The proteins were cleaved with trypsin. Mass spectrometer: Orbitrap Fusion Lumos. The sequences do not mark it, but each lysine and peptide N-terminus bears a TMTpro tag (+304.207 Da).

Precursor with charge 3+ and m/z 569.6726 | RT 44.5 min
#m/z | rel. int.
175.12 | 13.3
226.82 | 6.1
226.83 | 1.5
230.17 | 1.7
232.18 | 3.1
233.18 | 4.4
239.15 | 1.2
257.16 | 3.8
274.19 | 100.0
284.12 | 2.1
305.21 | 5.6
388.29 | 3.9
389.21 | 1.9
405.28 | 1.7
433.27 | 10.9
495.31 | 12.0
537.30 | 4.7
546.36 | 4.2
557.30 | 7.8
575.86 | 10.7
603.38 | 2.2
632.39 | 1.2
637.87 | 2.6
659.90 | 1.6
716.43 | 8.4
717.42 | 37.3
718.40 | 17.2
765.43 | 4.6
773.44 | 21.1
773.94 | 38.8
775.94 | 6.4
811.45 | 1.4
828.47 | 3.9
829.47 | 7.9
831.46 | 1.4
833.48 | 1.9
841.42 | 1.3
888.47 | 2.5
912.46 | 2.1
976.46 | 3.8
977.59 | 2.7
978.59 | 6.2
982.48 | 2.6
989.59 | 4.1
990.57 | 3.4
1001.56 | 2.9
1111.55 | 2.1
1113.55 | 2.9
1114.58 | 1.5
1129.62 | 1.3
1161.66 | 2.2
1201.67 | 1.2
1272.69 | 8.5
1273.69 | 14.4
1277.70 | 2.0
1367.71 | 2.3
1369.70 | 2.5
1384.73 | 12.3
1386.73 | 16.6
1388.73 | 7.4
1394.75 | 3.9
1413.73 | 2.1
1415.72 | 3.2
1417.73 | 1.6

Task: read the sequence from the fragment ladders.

Precursor (3+) at m/z 569.6726: neutral mass 1705.996 Da.

y ions, from the C-terminus, starting at water plus a proton (19.018):
y1 175.12: +156.10 = R
y2 274.19: +99.07 = V
y3 389.21: +115.02 = D
y5 557.30: +168.09 = tentatively A + P, order unknown
y 1161.66: +604.36 = an unassigned stretch
MH+ exceeds the last y ion by 545.34, corresponding to tentatively L/I + Q, after taking off the terminal +304.21, order unknown

b series (read from the N-terminus; start 1.007, a proton):
b1 433.27: +432.26 = Q with the terminal +304.21
b2 546.36: +113.09 = L/I
b3 603.38: +57.02 = G
b4 718.40: +115.02 = D

Given the precursor mass, the b ion at 718.40 and the y ion at 557.30 break bonds that are 432.31 apart: K(+304.21)

Combined: QLGDK<gap 168.09>DVR. These steps give only the mass of each gap. I and L are not distinguished.

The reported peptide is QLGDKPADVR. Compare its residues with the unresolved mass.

168.09 = PA (calculated 168.090)
Its calculated mass is 1705.997 Da, and the precursor gives 1705.996.

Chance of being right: 0.99
Labelled peaks:
y(1)	175.12
y(2)-NH3	257.16
y(2)	274.19
int PAD	284.12
tag ion	305.21
y(3)	389.21
a(1)	405.28
b(1)	433.27
y(6)(2+)	495.31
b(2)	546.36
y(5)	557.30
b(5)(2+)	575.86
b(3)	603.38
y(9)(2+)	637.87
b(7)(2+)	659.90
int DKPA	716.43
b(8)(2+)	717.42
b(4)	718.40
y(8)	1161.66